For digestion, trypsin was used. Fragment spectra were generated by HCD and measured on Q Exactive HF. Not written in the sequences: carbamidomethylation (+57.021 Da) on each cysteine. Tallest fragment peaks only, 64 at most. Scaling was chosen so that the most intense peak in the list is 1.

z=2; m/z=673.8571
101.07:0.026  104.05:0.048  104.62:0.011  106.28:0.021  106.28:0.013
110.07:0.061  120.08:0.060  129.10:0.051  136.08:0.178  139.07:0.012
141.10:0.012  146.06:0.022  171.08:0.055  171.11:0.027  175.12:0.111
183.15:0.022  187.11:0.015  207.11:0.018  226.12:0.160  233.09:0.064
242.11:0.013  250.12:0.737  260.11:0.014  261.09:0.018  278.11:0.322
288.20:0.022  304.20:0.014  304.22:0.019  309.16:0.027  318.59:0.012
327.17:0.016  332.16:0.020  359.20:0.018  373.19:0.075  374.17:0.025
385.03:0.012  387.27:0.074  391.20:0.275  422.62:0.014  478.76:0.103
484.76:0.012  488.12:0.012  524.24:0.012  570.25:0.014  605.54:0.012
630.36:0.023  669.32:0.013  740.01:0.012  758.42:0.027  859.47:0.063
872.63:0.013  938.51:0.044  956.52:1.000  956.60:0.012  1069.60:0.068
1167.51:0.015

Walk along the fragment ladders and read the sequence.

At charge 2+, a precursor m/z of 673.8571 gives a neutral mass of 1345.700 Da.

y ions: C-terminus first, starting mass water plus a proton (19.018):
y1 175.12: +156.10 = R
y2 288.20: +113.08 = L/I
y3 387.27: +99.07 = V
y5 630.36: +243.09 = a gap that could be D + Q, or E + N, or G + W
y6 758.42: +128.06 = Q
y7 859.47: +101.05 = T
y8 956.52: +97.05 = P
y9 1069.60: +113.08 = L/I
Last y ion to whole peptide (MH+): 277.11 = a gap that could be N + Y

The b-ion series, read from the N-terminus, with a start of 1.007 (one proton):
b2 278.11: +277.10 = a gap that could be N + Y
b3 391.20: +113.09 = L/I

These steps get as far as [277.10]LPTQ[243.09]VLR, leaving the gaps open. L is written for L/I.

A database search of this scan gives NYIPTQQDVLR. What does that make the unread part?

NY weighs 277.106, for the gap of 277.10.
QD weighs 243.086, for the gap of 243.09.
Peptide mass: 1345.699 Da (calculated).

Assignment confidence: 0.99
Annotation: 101.07 imm Q; 136.08 imm Y; 175.12 y(1); 250.12 a(2); 261.09 b(2)-NH3; 278.11 b(2); 288.20 y(2); 309.16 int(PTQ-H2O); 327.17 int(PTQ); 373.19 b(3)-H2O; 374.17 b(3)-NH3; 387.27 y(3); 391.20 b(3); 478.76 y(8)(2+); 570.25 int(PTQQD); 630.36 y(5); 669.32 int(PTQQDV); 758.42 y(6); 859.47 y(7); 938.51 y(8)-H2O; 956.52 y(8); 1069.60 y(9)